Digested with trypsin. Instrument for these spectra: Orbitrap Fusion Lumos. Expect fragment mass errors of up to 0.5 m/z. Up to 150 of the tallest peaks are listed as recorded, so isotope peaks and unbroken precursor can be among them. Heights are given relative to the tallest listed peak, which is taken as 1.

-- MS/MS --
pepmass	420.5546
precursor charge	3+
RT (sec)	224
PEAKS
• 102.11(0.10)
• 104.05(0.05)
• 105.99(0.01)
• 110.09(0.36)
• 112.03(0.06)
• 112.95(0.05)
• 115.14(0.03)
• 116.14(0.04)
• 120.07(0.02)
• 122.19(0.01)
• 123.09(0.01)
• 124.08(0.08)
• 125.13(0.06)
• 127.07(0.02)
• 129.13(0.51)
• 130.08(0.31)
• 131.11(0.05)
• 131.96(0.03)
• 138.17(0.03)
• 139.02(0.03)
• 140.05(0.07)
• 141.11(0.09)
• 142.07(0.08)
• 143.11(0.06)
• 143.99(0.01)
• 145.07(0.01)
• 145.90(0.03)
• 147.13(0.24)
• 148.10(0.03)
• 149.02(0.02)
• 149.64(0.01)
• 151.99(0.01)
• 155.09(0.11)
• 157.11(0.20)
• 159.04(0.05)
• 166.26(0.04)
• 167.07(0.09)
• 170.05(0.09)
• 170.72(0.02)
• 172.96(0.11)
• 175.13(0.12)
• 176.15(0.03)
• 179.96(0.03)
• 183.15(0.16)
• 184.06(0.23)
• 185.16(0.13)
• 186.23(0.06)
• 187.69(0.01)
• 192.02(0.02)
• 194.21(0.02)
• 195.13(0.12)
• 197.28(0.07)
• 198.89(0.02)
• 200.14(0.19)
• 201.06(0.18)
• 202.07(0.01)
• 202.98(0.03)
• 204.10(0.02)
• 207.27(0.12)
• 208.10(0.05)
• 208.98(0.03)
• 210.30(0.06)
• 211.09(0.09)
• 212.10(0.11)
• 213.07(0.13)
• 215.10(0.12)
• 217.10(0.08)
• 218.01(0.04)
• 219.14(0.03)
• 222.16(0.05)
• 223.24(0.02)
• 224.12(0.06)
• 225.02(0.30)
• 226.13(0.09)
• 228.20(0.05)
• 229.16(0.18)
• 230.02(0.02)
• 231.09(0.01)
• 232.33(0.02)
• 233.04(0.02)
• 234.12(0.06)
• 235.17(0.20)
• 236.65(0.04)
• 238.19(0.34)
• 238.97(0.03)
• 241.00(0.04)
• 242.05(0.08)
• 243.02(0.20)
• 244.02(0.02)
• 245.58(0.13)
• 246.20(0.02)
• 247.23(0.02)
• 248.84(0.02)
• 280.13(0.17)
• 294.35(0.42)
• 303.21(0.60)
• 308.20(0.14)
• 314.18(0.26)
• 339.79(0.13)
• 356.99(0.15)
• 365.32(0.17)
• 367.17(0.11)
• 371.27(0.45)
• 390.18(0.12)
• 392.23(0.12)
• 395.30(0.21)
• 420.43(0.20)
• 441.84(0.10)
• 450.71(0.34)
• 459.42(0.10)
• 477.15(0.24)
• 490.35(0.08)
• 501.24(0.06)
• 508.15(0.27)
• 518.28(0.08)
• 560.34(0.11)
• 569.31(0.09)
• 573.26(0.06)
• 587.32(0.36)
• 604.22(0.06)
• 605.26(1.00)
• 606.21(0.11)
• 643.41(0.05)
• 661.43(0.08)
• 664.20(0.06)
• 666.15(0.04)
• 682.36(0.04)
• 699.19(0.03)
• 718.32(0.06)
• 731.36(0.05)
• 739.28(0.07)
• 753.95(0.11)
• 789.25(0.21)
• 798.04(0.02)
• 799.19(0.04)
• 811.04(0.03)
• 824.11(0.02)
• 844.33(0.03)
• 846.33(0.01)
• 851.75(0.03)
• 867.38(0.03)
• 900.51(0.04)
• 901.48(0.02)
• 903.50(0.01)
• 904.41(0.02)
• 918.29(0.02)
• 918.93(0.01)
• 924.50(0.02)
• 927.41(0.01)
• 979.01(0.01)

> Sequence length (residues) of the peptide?
The peptide has 11 residues.

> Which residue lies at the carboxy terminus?
Lysine [K].

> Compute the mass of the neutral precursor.
Taking the proton mass 1.00728 off the m/z and then multiplying by 3 gives 1258.642 Da.

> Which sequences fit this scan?
1. NNLEALPHSHK 98%

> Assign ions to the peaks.
605.26 = y5; 303.21 = y5++; 129.13 = y1-H2O; 371.27 = y3; 294.35 = y5-H2O++; 110.09 = imm H; 508.15 = y4; 314.18 = a3; 147.13 = y1; 395.30 = y7++; 789.25 = y7; 229.16 = b2; 212.10 = b2-NH3; 606.21 = y5 isotope; 211.09 = b2-H2O; 718.32 = y6

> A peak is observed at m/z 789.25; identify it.
The identity of the m/z 789.25 peak is y7: the last 7 residues (ALPHSHK), charge 1+.

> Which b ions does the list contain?
b2.